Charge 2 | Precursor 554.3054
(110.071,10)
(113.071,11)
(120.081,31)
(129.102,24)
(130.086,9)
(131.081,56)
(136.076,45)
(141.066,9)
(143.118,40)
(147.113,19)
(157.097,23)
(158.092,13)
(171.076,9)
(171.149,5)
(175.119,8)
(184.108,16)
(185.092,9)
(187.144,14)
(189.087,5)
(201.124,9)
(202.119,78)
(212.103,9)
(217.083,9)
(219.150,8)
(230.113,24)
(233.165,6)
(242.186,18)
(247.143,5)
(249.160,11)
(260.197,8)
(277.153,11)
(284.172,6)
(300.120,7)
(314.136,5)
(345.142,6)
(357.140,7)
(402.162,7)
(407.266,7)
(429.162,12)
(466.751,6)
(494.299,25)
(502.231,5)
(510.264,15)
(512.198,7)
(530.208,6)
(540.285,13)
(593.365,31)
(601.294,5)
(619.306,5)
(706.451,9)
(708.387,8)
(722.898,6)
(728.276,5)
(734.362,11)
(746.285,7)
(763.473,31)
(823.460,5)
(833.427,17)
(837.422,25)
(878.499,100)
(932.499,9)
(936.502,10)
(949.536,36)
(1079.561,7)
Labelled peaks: [(147.113, "y1 +K"), (260.197, "y2 +L"), (407.266, "y3 +F"), (494.299, "y4 +S"), (593.365, "y5 +V"), (706.451, "y6 +I"), (763.473, "y7 +G"), (878.499, "y8 +D"), (949.536, "y9 +A"), (230.113, "b2 +(cam)-TA"), (345.142, "b3 +D"), (402.162, "b4 +G"), (129.102, "y1-H2O"), (130.086, "y1-NH3"), (242.186, "y2-H2O"), (212.103, "b2-H2O"), (131.081, "a1"), (202.119, "a2"), (120.081, "Imm-F")]
Potential peptides:
- (cam)-TADGIVSFLK	80%
Neutral mass: 1106.596 Da

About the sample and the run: Sample from Scophthalmus maximus. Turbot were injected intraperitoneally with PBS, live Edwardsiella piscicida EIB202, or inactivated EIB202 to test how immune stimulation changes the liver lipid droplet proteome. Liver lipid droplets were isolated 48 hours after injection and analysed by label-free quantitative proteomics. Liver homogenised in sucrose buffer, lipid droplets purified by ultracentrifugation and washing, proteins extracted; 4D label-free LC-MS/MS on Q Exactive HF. Sample conditions: material: liver lipid droplets; time: 48 hours post-injection; treatment: PBS injection (control). Protease used: trypsin. Instrument: Q Exactive HF (fragmentation by HCD).